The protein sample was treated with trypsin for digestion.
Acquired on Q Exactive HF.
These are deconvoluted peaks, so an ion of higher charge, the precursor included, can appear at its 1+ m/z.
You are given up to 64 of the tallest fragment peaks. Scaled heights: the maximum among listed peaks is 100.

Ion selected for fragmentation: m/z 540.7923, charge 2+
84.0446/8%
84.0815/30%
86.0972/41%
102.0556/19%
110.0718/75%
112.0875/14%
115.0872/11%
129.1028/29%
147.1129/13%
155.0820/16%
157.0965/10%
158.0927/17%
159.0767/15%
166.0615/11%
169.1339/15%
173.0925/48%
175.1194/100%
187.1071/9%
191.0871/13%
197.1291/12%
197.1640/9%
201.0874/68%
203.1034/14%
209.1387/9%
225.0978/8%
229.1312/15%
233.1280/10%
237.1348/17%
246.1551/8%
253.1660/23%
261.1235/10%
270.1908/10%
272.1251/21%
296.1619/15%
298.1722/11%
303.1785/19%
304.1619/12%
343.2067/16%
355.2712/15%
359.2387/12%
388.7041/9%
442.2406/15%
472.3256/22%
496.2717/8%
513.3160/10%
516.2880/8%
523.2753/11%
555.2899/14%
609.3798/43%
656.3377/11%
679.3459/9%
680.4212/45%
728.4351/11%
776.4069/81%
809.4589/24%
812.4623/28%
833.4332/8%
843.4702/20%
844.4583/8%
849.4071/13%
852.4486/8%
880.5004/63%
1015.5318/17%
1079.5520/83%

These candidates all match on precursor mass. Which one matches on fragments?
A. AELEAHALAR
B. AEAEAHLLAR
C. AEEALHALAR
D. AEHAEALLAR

Answer: B, AEAEAHLLAR.

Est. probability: 99%
Peak labels: 84.04 [imm(E-H2O)] | 86.10 [imm(L/I)] | 102.06 [imm(E)] | 110.07 [imm(H)] | 112.09 [imm(R-NH3)] | 158.09 [y1-NH3] | 173.09 [a2] | 175.12 [y1] | 201.09 [b2] | 229.13 [y2-NH3] | 246.16 [y2] | 272.13 [b3] | 359.24 [y3] | 472.33 [y4] | 496.27 [y9-H2O++] | 609.38 [y5] | 680.42 [y6] | 809.46 [y7] | 880.50 [y8]